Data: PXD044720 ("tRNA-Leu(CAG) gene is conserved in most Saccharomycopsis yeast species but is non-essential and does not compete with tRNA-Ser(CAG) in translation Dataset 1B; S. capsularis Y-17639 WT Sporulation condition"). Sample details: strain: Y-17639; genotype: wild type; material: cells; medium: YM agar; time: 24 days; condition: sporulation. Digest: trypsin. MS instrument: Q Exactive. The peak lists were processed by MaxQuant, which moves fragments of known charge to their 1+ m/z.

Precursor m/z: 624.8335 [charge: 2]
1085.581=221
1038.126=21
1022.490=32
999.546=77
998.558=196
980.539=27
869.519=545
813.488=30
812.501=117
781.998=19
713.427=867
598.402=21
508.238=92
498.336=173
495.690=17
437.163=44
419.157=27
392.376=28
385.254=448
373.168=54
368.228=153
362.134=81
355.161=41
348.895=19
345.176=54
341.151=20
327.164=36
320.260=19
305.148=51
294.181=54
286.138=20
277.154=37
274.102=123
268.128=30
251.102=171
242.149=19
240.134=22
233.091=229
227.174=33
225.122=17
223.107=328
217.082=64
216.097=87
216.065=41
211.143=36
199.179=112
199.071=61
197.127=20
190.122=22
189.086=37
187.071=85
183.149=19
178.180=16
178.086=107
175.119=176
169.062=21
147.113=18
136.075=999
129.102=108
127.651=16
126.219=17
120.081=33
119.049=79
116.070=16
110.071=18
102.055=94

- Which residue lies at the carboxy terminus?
  The residue is arginine (R).

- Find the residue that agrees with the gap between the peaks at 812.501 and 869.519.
  A gap of 57.018 fits glycine (G), residue mass 57.021.

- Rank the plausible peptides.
  #1 YSEGVSQLPLR 0.99

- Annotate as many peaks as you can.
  [(175.119, "y1+"), (385.254, "y3+"), (498.336, "y4+"), (713.427, "y6+"), (812.501, "y7+"), (869.519, "y8+"), (998.558, "y9+"), (1085.581, "y10+"), (251.102, "b2+"), (437.163, "b4+"), (368.228, "y3-NH3+"), (980.539, "y9-H2O+"), (233.091, "b2-H2O+"), (362.134, "b3-H2O+"), (419.157, "b4-H2O+"), (223.107, "a2+"), (169.062, "int(EG-H2O)"), (183.149, "int(LP-CO)"), (187.071, "int(EG)"), (189.086, "int(SE-CO)"), (199.071, "int(SE-H2O)"), (211.143, "int(LP)"), (216.097, "int(SQ)"), (217.082, "int(SE)"), (242.149, "int(QL)"), (268.128, "int(EGV-H2O)"), (274.102, "int(SEG)"), (286.138, "int(EGV)"), (373.168, "int(SEGV)"), (102.055, "E immonium"), (136.075, "Y immonium")]

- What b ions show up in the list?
  b2 and b4.

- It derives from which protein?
  Bifunctional phosphoribosylaminoimidazolecarboxamide formyltransferase/IMP cyclohydrolase (DASC09_018750, A0AAV5QJJ6, Saccharomycopsis crataegensis), residues 194 to 204.

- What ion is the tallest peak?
  m/z 136.075, ion Y immonium, the immonium ion of tyrosine.